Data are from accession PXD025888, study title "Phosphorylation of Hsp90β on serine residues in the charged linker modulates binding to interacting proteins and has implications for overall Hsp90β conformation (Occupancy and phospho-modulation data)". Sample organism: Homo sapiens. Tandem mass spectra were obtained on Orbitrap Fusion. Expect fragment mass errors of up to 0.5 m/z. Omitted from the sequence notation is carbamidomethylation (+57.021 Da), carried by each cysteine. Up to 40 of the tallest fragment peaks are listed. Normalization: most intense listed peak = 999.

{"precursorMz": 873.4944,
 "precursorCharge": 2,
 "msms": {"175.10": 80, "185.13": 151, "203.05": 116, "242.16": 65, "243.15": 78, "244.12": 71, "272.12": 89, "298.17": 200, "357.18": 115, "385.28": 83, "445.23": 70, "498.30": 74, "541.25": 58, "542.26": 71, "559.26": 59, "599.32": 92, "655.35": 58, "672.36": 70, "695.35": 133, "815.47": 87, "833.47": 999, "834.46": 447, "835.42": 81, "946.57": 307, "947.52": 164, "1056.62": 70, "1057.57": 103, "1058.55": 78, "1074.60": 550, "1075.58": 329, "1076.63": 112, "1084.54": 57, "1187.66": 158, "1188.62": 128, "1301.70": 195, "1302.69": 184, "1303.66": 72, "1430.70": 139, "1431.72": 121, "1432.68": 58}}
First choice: TTIENIQLPHTLLSR(+10)
Confidence in the match: very high
Chemical formula: C70[13C]6H130N18[15N]4O24
Calculated monoisotopic mass: 1744.9711 Da
Error: +1.8 ppm
Share of listed intensity explained: 86%
Backbone bonds with an ion: 12 of 14
Measured neutral mass: 1744.974 Da
Order not fixed by the main ion series: P9-H10
Matched peaks: 185.13 -> y1 | 272.12 -> y2 | 385.28 -> y3 | 498.30 -> y4 | 599.32 -> y5 | 833.47 -> y7 | 946.57 -> y8 | 1074.60 -> y9 | 1187.66 -> y10 | 1301.70 -> y11 | 1430.70 -> y12 | 203.05 -> b2 | 445.23 -> b4 | 559.26 -> b5 | 672.36 -> b6 | 815.47 -> y7-H2O | 1056.62 -> y9-H2O | 1057.57 -> y9-NH3 | 298.17 -> b3-H2O | 541.25 -> b5-H2O | 542.26 -> b5-NH3 | 655.35 -> b6-NH3 | 175.10 -> a2 | 834.46 -> y7 isotope | 947.52 -> y8 isotope | 1058.55 -> y9-NH3 isotope | 1075.58 -> y9 isotope | 1188.62 -> y10 isotope | 1302.69 -> y11 isotope | 1431.72 -> y12 isotope